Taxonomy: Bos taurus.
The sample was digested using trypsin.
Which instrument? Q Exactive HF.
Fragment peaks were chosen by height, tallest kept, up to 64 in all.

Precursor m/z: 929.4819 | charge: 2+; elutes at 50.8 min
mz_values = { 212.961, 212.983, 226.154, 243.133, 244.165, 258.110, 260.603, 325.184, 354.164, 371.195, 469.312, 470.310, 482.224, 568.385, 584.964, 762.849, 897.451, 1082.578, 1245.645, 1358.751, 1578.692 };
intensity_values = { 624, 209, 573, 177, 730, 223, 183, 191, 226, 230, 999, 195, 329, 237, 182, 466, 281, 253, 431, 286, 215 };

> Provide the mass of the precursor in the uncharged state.
Neutral mass: 1856.949 Da; formula: (m/z − 1.00728) × 2.

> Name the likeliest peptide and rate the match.
* ELEQLYQEQEVPKPK	0.99

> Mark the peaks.
226.154 -> y2-H2O | 243.133 -> b2 | 244.165 -> y2 | 258.110 -> internal EQ | 354.164 -> b3-H2O | 469.312 -> y4 | 482.224 -> b4-H2O | 568.385 -> y5 | 1082.578 -> y9 | 1245.645 -> y10 | 1358.751 -> y11